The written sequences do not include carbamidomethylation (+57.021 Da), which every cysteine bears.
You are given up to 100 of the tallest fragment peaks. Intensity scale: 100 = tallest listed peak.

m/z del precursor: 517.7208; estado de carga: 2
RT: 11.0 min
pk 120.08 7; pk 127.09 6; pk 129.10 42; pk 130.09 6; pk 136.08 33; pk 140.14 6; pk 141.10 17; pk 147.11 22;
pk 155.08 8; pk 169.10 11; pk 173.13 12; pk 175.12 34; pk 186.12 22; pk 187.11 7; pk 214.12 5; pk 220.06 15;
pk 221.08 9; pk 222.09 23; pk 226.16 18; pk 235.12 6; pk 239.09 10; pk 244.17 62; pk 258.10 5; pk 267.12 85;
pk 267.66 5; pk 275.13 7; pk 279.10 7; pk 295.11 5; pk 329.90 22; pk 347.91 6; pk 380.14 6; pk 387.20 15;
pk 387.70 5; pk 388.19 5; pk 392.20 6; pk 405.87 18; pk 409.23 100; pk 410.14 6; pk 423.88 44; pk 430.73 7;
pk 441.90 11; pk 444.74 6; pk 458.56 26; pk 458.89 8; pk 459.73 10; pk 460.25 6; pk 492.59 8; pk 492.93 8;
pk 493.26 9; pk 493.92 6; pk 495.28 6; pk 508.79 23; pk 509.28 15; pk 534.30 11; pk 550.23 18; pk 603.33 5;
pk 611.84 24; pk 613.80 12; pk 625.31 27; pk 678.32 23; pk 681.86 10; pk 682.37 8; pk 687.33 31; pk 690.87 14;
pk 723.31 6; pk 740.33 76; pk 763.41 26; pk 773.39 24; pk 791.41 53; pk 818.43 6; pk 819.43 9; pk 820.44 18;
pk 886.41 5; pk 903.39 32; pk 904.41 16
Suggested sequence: MYDTDPHR (probable)
Mods: none
Elemental formula: C43H63N13O15S
Theoretical neutral mass: 1033.4287 Da
Cleavages seen: 5 of 7
Observed mass: 1033.427 Da
Identified fragments: 136.08 imm. Y, 175.12 y1, 267.12 a2, 295.11 b2, 380.14 int(YDT), 392.20 y3-NH3, 409.23 y3, 410.14 b3, 625.31 y5, 723.31 y6-NH3, 740.33 y6, 903.39 y7

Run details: The enzyme used for digestion was trypsin. Spectra were recorded on LTQ Orbitrap Elite using HCD fragmentation.